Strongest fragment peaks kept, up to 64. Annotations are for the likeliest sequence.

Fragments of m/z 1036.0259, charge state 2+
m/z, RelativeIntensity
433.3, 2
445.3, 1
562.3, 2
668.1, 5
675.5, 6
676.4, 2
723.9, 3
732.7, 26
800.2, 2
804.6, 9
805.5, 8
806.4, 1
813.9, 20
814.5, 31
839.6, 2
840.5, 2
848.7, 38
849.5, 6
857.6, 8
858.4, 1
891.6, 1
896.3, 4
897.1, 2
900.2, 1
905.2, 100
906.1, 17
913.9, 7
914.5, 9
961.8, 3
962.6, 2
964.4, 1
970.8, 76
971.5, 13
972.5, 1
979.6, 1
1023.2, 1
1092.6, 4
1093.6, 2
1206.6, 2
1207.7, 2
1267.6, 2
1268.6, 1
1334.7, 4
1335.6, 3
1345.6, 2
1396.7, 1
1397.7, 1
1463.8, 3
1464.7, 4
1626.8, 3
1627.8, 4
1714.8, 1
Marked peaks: {"804.6": "b4+", "675.5": "b3+", "1092.6": "b6+", "1464.7": "b9+ isotope", "1334.7": "b8+", "1463.8": "b9+", "1335.6": "b8+ isotope", "1626.8": "b10+", "1267.6": "y10+", "1206.6": "b7+", "1093.6": "b6+ isotope", "562.3": "b2+", "1207.7": "b7+ isotope", "676.4": "b3+ isotope", "1268.6": "y10+ isotope", "445.3": "y4+"}
Top candidate: [+304.2071]-QEIEC[+57.0215]QNQEYSLLL [90%]
Modified residues: a TMTpro tag on the N-terminus and carbamidomethylation on C5; Formula: C83[13C]7H144N20[15N]2O31S; Monoisotopic mass: 2070.0264 Da; Explained intensity: 11%; Cleavages seen: 8 of 13; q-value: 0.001; Organism: Homo sapiens; Measured neutral mass: 2070.037 Da; Specificity: one end was not made by the enzyme; Order not fixed by the main ion series: Q1-E2, C5-Q6, S11-L14

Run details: Biological source: Homo sapiens. The protein sample was treated with trypsin for digestion. The instrument was Orbitrap Fusion, and the fragmentation method was CID. Low-resolution MS/MS; allow 0.5 m/z on fragment masses.